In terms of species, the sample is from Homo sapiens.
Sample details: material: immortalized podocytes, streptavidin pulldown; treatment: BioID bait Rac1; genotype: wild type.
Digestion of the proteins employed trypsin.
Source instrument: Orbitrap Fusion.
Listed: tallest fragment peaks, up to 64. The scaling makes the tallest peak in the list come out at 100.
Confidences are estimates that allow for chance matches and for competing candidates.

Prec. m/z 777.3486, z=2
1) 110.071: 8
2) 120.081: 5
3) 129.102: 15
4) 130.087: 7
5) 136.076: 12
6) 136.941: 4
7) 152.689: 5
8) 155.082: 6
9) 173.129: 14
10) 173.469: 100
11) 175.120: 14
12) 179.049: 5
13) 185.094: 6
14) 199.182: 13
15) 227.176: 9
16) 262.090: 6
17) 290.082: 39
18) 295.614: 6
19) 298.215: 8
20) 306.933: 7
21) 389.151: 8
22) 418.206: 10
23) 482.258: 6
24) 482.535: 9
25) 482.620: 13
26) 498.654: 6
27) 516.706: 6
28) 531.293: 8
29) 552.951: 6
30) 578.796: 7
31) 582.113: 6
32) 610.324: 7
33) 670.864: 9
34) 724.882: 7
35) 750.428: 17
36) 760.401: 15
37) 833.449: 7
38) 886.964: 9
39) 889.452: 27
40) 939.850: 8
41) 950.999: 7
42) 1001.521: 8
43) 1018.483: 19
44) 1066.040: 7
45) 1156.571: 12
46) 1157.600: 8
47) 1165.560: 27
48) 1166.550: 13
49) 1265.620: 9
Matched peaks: imm. F at 120.081; y1 at 175.120; a2 at 262.090; b2 at 290.082; b3 at 389.151; y4 at 418.206; y5 at 531.293; y7 at 760.401; y8 at 889.452; y9 at 1018.483; y10 at 1165.560
Proposed peptide: C(cm)QVFEETQIGGER
ID confidence: very strong, 99%
Chemical formula: C64H100N18O25S | Matched intensity: 30% | Bonds covered: 8 of 12 | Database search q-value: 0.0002 | From protein: T-complex protein 1 subunit eta (CCT7, Q99832) | Protein's organism: Homo sapiens | Measured neutral mass: 1552.683 Da